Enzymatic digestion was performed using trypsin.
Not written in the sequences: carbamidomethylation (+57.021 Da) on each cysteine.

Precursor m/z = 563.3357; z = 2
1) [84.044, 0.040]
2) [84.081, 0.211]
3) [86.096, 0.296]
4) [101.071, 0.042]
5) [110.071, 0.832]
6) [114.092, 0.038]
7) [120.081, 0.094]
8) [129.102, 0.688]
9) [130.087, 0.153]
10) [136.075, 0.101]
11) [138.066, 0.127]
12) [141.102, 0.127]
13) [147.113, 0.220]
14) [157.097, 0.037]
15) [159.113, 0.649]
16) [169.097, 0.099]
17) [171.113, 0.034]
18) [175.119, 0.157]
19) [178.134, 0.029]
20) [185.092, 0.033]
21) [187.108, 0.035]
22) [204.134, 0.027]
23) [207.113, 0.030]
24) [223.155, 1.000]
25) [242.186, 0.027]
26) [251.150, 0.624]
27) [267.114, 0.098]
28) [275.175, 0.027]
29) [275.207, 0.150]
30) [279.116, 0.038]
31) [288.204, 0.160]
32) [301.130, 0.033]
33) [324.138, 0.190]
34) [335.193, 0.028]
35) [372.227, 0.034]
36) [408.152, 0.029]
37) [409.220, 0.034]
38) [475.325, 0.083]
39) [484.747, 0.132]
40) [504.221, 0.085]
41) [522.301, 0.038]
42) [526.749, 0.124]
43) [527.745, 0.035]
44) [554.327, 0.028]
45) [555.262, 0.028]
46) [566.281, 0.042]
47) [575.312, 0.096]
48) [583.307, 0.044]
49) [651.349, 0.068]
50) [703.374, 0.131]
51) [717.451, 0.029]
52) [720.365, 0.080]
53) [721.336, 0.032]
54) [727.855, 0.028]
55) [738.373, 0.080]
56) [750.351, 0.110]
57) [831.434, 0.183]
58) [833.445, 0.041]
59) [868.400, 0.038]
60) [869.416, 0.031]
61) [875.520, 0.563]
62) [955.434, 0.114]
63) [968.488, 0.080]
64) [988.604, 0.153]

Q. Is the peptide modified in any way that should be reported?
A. The answer is no.

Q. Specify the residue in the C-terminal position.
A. K = lysine.

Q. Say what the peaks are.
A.
147.11 → y1
275.21 → y2
475.33 → y4
717.45 → y6
875.52 → y8
988.60 → y9
251.15 → b2
409.22 → b4
522.30 → b5
651.35 → b6
738.37 → b7
129.10 → y1-18
130.09 → y1-17
720.37 → b7-18
833.45 → b8-18
223.16 → a2
554.33 → precursor-18^2
242.19 → internal LK
84.04 → immonium E-18
84.08 → immonium K-17
86.10 → immonium L/I
110.07 → immonium H

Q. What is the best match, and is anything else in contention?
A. {"HISAIESLKK": 0.99}

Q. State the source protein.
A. Cag pathogenicity island protein (HP0545, Q75XN4, Helicobacter pylori), residues 186 to 195; it is shared, with other genes numbering 3.

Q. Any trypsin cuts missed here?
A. The missed-cleavage count is 1, with no cut after K9.

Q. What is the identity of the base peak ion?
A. Ion a2 is the peak at m/z 223.155: the first 2 residues (HI), charge 1+, minus CO.